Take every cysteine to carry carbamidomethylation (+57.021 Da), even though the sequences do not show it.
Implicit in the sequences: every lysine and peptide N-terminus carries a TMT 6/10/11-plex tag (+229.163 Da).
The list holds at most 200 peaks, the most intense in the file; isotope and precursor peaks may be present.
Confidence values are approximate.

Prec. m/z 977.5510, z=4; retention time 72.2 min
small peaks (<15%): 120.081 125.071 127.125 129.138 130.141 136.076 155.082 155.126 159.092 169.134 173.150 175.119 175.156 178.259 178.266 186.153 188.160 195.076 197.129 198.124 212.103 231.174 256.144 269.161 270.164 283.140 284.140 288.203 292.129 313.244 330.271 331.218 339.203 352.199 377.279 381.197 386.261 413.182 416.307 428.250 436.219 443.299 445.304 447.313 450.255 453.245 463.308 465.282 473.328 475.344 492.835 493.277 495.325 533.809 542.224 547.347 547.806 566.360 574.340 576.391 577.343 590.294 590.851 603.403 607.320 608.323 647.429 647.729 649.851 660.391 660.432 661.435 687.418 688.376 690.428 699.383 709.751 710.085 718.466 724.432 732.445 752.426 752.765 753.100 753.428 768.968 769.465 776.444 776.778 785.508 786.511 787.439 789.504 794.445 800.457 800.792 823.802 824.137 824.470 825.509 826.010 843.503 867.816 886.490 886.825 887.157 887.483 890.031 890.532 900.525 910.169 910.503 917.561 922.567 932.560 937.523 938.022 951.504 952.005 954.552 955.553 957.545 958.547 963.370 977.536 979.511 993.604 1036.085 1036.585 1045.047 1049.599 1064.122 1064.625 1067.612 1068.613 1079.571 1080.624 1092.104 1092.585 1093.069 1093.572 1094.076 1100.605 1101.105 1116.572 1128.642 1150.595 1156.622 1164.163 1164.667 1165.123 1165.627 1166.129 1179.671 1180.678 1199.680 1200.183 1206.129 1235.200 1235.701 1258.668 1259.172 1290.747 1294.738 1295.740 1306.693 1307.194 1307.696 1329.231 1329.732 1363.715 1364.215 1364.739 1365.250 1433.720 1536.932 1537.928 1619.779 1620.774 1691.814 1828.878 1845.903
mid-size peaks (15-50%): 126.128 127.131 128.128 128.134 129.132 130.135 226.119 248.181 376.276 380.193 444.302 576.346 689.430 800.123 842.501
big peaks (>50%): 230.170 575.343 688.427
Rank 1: AVGKEELGKNINADEAAAMGAVYQAAALSK
ID confidence: high
Calculated mass: 3906.1696 Da
Explained intensity: 34%
Backbone bonds with an ion: 16 of 29
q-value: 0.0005
Measured neutral mass: 3906.175 Da
Peak assignments: 126.13: tag reporter | 127.13: tag reporter | 127.13: tag reporter | 128.13: tag reporter | 128.13: tag reporter | 129.13: tag reporter | 129.14: tag reporter | 130.14: tag reporter | 130.14: tag reporter | 136.08: Y immonium | 230.17: intact tag | 231.17: intact tag isotope | 376.28: y1 | 377.28: y1 isotope | 463.31: y2 | 576.39: y3 | 647.43: y4 | 647.73: b12^3 | 709.75: b14^3 | 710.09: b14^3 isotope | 718.47: y5 | 776.44: b16^3 | 776.78: b16^3 isotope | 789.50: y6 | 800.12: b17^3 | 800.46: b17^3 isotope | 800.79: b17^3 2nd isotope | 823.80: b18^3 | 824.14: b18^3 isotope | 824.47: b18^3 2nd isotope | 886.49: b20^3 | 886.83: b20^3 isotope | 887.16: b20^3 2nd isotope | 910.17: b21^3 | 910.50: b21^3 isotope | 917.56: y7 | 1064.12: b14^2 | 1064.63: b14^2 isotope | 1080.62: y8 | 1128.64: b15^2 | 1164.16: b16^2 | 1164.67: b16^2 isotope | 1199.68: b17^2 | 1200.18: b17^2 isotope | 1235.20: b18^2 | 1235.70: b18^2 isotope | 1329.23: b20^2 | 1329.73: b20^2 isotope | 1364.74: b21^2 | 1365.25: b21^2 isotope
Probable co-eluting peptide: TLMIPGPQLNPWEEYEEIKGEAHKPQLA (4+), giving 428.25: y4 | 444.30: b2 | 575.34: b3 | 688.43: b4 | 785.51: y5 | 842.50: b6 | 922.57: y6 | 993.60: y7 | 1067.61: b8 | 1179.67: y9 | 1294.74: b10 | 1536.93: y10

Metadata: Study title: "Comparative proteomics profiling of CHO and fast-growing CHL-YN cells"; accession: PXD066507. The biological material was derived from Cricetulus griseus. Experimental condition: tmt channels: CHO-K1-IgG cells, CHL-YN-IgG cells, lung tissue (triplicates); fraction: 12. Cleavage enzyme: trypsin. Tandem mass spectra were obtained on Orbitrap Fusion Lumos by means of HCD fragmentation.